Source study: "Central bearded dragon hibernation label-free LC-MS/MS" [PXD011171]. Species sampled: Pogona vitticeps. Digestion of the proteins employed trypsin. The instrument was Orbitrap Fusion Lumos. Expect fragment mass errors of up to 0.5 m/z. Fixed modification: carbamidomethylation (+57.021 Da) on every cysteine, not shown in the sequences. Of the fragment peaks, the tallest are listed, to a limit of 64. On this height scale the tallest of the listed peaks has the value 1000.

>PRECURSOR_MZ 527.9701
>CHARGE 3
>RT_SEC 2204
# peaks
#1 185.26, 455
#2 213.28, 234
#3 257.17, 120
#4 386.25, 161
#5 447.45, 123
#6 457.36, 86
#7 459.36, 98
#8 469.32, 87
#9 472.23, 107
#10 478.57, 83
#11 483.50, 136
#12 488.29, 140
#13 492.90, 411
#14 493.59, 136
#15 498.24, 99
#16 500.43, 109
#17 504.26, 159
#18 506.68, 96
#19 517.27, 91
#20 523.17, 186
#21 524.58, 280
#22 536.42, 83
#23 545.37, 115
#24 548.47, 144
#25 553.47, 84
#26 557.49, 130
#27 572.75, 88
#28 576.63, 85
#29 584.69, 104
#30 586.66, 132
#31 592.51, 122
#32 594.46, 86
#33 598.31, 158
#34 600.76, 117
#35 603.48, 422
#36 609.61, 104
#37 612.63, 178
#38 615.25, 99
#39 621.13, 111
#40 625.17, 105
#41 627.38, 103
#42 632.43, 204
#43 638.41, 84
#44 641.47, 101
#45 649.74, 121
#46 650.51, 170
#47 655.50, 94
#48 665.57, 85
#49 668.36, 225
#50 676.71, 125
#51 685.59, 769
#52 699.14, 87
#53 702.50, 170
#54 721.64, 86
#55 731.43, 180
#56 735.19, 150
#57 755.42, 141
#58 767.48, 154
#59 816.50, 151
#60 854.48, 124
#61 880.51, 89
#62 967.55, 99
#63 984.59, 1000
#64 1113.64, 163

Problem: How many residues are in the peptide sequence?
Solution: Number of residues: 16.

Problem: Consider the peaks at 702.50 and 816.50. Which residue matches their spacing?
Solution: The gap amounts to 114.00; the matching residue is asparagine (N) at residue mass 114.04.

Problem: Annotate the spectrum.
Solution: 984.59 = y10, 685.59 = y14++, 185.26 = a2, 603.48 = y6, 492.90 = y10++, 213.28 = b2, 702.50 = y7, 1113.64 = y11, 598.31 = b6, 816.50 = y8, 735.19 = y15++, 557.49 = y11++, 447.45 = y4, 880.51 = b9, 469.32 = b5

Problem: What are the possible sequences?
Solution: LVAGQEPANVGVTKAK (0.99)

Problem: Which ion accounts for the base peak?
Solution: m/z 984.59 is due to y10, that is, the last 10 residues (PANVGVTKAK), charge 1+.